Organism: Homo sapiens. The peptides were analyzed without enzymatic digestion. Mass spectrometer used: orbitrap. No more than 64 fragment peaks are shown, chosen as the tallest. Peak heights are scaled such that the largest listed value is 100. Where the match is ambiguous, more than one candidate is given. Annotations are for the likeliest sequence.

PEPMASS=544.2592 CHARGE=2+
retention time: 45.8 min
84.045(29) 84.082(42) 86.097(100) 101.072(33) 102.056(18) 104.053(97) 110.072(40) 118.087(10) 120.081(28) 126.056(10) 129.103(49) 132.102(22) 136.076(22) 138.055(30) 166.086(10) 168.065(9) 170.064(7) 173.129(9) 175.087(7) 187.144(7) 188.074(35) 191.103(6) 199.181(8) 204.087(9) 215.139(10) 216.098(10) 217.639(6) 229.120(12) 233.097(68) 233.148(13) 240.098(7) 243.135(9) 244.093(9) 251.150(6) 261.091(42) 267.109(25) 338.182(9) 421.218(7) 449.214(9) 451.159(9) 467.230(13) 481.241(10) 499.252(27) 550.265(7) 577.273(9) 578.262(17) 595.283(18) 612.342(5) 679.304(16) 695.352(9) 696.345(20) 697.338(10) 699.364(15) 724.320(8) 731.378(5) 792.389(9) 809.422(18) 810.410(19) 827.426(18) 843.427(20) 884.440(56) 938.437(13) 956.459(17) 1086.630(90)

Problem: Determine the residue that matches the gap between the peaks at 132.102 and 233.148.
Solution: The spacing comes out at 101.046. That corresponds to threonine (T), residue mass 101.048.

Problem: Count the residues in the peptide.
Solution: The peptide is 9 residues long.

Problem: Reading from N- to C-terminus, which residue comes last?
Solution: The residue is leucine or isoleucine (L/I).

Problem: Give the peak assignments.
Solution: imm L/I (86.097), imm M (104.053), a2 (233.097), b2 (261.091), imm H (110.072), imm Q (101.072), imm E-H2O (84.045), y4 (499.252), y1 (132.102), y7-NH3 (810.410), y7 (827.426), y7-H2O (809.422), imm E (102.056), y8 (956.459), y6 (699.364), y2 (233.148), y4-H2O (481.241), y2-H2O (215.139), internal SIH (338.182), y5 (612.342)

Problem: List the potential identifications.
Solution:
* MEQSIHETI (prob. 99%)

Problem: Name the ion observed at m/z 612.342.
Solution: m/z 612.342 is identified as y5, representing the last 5 residues (IHETI), charge 1+.

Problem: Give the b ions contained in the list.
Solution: b2.